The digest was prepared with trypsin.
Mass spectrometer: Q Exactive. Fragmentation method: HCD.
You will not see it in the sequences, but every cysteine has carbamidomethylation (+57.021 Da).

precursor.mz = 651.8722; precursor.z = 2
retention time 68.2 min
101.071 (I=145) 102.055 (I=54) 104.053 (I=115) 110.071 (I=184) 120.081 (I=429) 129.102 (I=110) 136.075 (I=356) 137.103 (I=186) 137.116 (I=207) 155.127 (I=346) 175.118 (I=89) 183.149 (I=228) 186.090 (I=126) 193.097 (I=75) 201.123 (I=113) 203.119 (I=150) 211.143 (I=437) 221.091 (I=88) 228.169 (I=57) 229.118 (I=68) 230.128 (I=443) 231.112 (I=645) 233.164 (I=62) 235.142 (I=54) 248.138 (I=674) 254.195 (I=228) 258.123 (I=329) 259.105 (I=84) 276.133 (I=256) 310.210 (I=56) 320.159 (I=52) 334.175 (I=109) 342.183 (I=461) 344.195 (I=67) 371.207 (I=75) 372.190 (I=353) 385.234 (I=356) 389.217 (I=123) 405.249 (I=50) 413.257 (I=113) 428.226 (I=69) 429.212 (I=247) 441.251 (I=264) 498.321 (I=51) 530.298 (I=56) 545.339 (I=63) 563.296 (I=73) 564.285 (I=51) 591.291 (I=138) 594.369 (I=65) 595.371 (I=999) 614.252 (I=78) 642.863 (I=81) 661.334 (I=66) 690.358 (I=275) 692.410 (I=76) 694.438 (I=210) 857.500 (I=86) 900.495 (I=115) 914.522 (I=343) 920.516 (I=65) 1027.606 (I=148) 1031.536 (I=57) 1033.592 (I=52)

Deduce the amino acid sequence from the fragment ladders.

The precursor at m/z 651.8722, charge 2+, has a neutral mass of 1301.730 Da.

With water plus a proton (19.018) as the starting point, the y ladder from the C-terminus reads:
y1 155.127: +136.109 = K(+8.01)
y2 254.195: +99.068 = V
y3 385.234: +131.039 = M
y4 498.321: +113.087 = L/I
y5 595.371: +97.050 = P
y6 694.438: +99.067 = V
y7 857.500: +163.062 = Y
y8 914.522: +57.022 = G
y9 1027.606: +113.084 = L/I
Taking the last y ion from MH+ leaves 275.13 = possibly F + Q, or K + M(+15.99)

b ladder, read from the N-terminal end, beginning with a proton (1.007):
b2 276.133: +275.126 = possibly F + Q, or K + M(+15.99)
b3 389.217: +113.084 = L/I

Together the steps give <275.126>LGYVPLMVK[+8.0142], with each open stretch written as its mass. Leu and Ile weigh the same, so both are written L.

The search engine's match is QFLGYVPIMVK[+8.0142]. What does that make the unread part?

Gap 275.126 -> QF (275.127)
Total: 1301.730 Da calculated, 1301.730 Da from the precursor.

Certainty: 99%
Peak annotations:
101.071: a(1)
104.053: imm M
120.081: imm F
136.075: imm Y
137.116: y(1)-H2O
155.127: y(1)
183.149: int PI-CO
193.097: int GY-CO
211.143: int PI
221.091: int GY
248.138: a(2)
254.195: y(2)
258.123: b(2)-H2O
259.105: b(2)-NH3
276.133: b(2)
310.210: int VPI
320.159: int GYV
334.175: int LGY
342.183: int PIM
371.207: b(3)-H2O
372.190: b(3)-NH3
385.234: y(3)
389.217: b(3)
428.226: b(4)-H2O
429.212: b(4)-NH3
441.251: int VPIM
498.321: y(4)
591.291: b(5)-H2O
595.371: y(5)
642.863: prec-H2O^2
690.358: b(6)-H2O
694.438: y(6)
857.500: y(7)
900.495: b(8)-H2O
914.522: y(8)
1027.606: y(9)
1031.536: b(9)-H2O